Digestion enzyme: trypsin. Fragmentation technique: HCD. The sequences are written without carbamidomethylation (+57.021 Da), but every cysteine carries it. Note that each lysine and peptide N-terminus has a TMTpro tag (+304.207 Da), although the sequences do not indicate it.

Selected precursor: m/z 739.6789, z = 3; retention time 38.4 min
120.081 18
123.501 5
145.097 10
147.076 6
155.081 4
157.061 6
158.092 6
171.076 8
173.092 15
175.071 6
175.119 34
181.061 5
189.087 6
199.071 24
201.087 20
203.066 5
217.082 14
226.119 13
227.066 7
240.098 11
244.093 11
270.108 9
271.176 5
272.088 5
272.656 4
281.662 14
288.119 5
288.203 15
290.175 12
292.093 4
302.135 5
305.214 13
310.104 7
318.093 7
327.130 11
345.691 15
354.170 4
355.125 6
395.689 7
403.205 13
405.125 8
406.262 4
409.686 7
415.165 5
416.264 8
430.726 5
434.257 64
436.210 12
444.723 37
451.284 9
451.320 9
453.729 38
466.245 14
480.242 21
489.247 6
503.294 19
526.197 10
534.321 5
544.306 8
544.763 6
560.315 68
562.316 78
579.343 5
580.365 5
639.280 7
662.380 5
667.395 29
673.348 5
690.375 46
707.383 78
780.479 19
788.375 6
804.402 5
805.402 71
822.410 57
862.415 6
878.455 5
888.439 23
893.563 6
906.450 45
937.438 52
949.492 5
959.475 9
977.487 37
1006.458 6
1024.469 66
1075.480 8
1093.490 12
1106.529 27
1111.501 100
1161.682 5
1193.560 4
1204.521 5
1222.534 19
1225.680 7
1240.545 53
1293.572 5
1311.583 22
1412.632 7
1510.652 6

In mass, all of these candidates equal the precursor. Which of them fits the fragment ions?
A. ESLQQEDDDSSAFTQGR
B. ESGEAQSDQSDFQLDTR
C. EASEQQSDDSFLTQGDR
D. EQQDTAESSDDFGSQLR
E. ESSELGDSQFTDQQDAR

Answer: D (EQQDTAESSDDFGSQLR).

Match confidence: confident
Matched peaks: 120.081 [immonium F], 145.097 [internal-TA-CO], 147.076 [internal-SS-CO], 155.081 [internal-TA-H2O], 157.061 [internal-SS-H2O], 158.092 [y1-NH3], 173.092 [internal-TA], 175.071 [internal-SS], 175.119 [y1], 189.087 [internal-DT-CO], 199.071 [internal-DT-H2O], 201.087 [internal-AE], 203.066 [internal-SD], 217.082 [internal-DT], 244.093 [internal-QD], 270.108 [internal-DTA-H2O], 271.176 [y2-NH3], 288.119 [internal-DTA], 288.203 [y2], 302.135 [internal-TAE], 305.214 [whole tag], 318.093 [internal-SDD], 405.125 [internal-SSDD], 406.262 [a1], 416.264 [y3], 434.257 [b1], 503.294 [y4], 534.321 [a2], 544.306 [b2-H2O], 560.315 [y5], 562.316 [b2], 662.380 [a3], 673.348 [b3-NH3], 690.375 [b3], 707.383 [y6], 788.375 [b4-NH3], 804.402 [y7-H2O], 805.402 [b4], 822.410 [y7], 878.455 [a5], 888.439 [b5-H2O], 906.450 [b5], 937.438 [y8], 949.492 [a6], 959.475 [b6-H2O], 977.487 [b6], 1006.458 [y9-H2O], 1024.469 [y9], 1093.490 [y10-H2O], 1106.529 [b7], 1111.501 [y10], 1193.560 [b8], 1222.534 [y11-H2O], 1240.545 [y11], 1293.572 [y12-H2O], 1311.583 [y12], 1412.632 [y13], 1510.652 [b11]